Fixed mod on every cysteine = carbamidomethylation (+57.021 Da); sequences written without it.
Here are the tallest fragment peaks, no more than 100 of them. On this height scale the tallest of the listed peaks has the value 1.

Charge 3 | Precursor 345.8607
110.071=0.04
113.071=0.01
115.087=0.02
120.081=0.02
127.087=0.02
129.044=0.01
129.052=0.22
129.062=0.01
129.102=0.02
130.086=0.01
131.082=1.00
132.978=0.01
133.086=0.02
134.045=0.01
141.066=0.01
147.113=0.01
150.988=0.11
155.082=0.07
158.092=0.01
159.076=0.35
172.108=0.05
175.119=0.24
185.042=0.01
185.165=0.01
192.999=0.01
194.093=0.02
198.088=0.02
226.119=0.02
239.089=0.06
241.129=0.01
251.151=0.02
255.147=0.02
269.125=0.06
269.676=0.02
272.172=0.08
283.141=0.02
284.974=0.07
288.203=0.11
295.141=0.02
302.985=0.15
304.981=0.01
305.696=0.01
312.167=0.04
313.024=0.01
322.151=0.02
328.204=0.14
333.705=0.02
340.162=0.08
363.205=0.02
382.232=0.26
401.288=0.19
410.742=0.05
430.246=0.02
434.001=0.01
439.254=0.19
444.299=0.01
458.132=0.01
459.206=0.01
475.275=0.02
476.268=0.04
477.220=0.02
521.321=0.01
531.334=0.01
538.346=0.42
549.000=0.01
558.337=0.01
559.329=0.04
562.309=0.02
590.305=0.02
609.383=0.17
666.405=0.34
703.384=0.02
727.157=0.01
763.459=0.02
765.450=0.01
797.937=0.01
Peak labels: y1 +R at 175.119 | y2 +L at 288.203 | y3 +I at 401.288 | y4 +H at 538.346 | y4^2 at 269.676 | y5 +A at 609.383 | y6 +G at 666.405 | y6^2 at 333.705 | y7 +P at 763.459 | y7^2 at 382.232 | y8^2 +G at 410.742 | y9^2 +G at 439.254 | b2 +SA at 159.076 | y1-NH3 at 158.092 | y4-NH3 at 521.321 | b2-H2O at 141.066 | b3-H2O at 198.088 | a2 at 131.082 | internal GP-CO at 127.087 | internal GP at 155.082 | internal PGA at 226.119 | internal HI at 251.151 | internal GGPG at 269.125 | internal AGGP at 283.141 | imm. H at 110.071
Sequences that fit:
* SAGGPGAHILR	firm, 99%
Modifications: none | Formula: C44H74N16O13 | Error: -1.8 ppm | Bonds covered: 9 of 10 | Protein: A disintegrin and metalloproteinase with thrombospondin motifs 4 (ADAMTS4, O75173) | Organism: Homo sapiens | Neutral mass: 1034.560 Da | Order not shown by the fragments: S1-A2

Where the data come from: In terms of species, the sample is from Homo sapiens. The experiment used HCD for fragmentation.